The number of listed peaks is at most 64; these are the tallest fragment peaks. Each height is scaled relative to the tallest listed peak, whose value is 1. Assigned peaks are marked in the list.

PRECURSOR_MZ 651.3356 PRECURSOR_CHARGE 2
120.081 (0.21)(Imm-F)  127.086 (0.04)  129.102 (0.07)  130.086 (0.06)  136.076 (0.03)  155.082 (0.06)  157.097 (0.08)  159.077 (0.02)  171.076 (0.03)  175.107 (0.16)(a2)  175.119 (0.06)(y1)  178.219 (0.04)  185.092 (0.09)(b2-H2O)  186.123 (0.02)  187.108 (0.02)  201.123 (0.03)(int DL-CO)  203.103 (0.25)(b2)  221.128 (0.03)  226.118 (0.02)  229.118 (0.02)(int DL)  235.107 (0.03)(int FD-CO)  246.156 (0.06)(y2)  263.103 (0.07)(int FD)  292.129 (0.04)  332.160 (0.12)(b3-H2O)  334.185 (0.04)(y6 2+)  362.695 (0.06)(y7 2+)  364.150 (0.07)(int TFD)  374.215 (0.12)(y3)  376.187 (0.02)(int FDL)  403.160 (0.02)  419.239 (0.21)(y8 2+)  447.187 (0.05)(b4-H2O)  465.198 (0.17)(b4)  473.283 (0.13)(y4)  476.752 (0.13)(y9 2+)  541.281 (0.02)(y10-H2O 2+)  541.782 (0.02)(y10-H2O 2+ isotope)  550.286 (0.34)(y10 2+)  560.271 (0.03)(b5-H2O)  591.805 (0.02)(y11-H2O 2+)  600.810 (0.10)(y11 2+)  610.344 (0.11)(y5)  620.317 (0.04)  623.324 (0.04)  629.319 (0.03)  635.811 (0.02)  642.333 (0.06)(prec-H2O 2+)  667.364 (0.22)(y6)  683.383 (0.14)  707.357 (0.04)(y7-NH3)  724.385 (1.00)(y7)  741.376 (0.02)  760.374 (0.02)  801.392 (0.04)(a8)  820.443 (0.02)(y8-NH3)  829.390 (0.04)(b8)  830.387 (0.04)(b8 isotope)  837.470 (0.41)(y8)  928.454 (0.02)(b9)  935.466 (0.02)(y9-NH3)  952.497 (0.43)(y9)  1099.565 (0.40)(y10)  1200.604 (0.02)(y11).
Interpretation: TTFDLGGHVQAR
Estimated probability: 99%
Competing matches: none
Modifications: none
Molecular formula: C56H88N18O18
Theoretical neutral mass: 1300.6524 Da
Precursor mass error: +3.3 ppm
Intensity explained: 86%
Bonds covered: 11 of 11
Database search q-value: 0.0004
Source protein: Small COPII coat GTPase SAR1B (SAR1B, Q9Y6B6)
Stretches of unproven order: none

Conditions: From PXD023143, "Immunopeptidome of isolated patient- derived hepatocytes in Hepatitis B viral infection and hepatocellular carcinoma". Source species: Homo sapiens. Sample conditions: extract: HLA-I bound peptides (immunoprecipitation). Digestion: none; peptides measured without protease treatment. The instrument in this experiment was Orbitrap Fusion Lumos; ions were fragmented by HCD.